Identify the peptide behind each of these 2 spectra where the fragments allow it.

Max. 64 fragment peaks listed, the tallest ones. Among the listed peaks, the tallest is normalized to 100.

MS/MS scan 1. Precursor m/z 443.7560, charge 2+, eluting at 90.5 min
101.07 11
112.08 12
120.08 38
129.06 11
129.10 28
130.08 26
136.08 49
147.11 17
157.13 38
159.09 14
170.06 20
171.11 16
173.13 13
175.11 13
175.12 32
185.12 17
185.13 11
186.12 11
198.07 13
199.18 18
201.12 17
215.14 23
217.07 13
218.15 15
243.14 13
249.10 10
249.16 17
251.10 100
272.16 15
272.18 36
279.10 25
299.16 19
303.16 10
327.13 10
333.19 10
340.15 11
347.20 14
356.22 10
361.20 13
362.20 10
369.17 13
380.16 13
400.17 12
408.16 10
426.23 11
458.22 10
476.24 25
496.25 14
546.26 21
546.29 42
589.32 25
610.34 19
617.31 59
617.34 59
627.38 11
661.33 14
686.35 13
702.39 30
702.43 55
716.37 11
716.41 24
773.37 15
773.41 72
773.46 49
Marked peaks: 175.12 [y1 +R]; 686.35 [y6]; 201.12 [b2 +EA]; 157.13 [y1-18]; 173.13 [a2]; 272.16 [b3 or y2]; 400.17 [b4 or y3]
Sequence: EAAKSKPR [0.65]

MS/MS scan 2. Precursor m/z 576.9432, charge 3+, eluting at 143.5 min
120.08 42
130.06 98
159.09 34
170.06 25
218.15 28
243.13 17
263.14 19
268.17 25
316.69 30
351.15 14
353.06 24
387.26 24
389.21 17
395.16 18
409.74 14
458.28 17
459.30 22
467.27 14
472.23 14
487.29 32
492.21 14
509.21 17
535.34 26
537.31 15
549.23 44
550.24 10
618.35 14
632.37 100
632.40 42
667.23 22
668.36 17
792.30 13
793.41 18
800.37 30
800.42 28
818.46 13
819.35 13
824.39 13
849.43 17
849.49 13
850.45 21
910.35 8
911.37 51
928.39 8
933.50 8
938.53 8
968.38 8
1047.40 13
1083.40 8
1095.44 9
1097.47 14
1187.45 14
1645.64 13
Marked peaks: 632.37 [y5]; 316.69 [y5(2+)]; 910.35 [y7 +MF]; 800.37 [y12(2+)]; 535.34 [b4]; 1097.47 [b8]; 549.23 [b8(2+)]; 130.06 [b2(2+) or y1-17]; 120.08 [F immonium]
Sequence: EEEM(ox)RQMFVMRVK [0.65]

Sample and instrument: The sample is from Mus musculus. The protease here was trypsin. Which instrument? TripleTOF 5600. Low-resolution MS/MS; allow 0.5 m/z on fragment masses.